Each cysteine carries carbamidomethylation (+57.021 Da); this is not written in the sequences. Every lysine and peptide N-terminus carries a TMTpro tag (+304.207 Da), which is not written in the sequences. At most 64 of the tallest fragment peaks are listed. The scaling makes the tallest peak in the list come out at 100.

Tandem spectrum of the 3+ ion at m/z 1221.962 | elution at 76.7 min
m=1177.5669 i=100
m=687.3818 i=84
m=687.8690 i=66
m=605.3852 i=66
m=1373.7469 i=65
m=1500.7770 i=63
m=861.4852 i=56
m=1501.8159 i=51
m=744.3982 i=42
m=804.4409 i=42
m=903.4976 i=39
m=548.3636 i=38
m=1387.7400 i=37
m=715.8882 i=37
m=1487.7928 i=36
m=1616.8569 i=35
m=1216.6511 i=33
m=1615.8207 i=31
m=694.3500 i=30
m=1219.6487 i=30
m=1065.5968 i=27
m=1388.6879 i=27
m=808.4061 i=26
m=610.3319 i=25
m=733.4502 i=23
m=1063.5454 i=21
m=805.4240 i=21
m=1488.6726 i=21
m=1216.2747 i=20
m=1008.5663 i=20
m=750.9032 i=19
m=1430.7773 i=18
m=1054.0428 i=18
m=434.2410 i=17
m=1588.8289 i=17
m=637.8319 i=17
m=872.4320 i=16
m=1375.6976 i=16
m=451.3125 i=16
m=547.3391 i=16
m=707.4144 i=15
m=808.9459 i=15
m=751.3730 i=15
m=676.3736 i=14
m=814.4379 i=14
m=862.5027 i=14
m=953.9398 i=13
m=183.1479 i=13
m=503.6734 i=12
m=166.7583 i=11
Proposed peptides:
#1 ELEQVCNPIISGLYQGAGGPGPGGFGAQGPK: confident, 99%
Backbone bonds with an ion: 19 of 30
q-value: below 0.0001
From protein: Heat shock 70 kDa protein 1A (HSPA1A, P0DMV8)
Peaks accounted for:
mz,ion
451.3125,y1
547.3391,b2
548.3636,y2
605.3852,y3
610.3319,y10++
676.3736,b3
687.3818,y12++
715.8882,y13++
733.4502,y4
744.3982,y14++
804.4409,b4
903.4976,b5
1008.5663,y7
1063.5454,b6
1065.5968,y8
1177.5669,b7
1216.2747,p-NH3+++
1373.7469,y12
1387.7400,b9
1430.7773,y13
1487.7928,y14
1500.7770,b10
1615.8207,y16

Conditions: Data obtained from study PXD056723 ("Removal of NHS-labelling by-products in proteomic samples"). Species listed for the study: Homo sapiens and Bos taurus. Protein digestion was performed with trypsin. For these measurements the instrument was Orbitrap Ascend and fragmentation was done by HCD.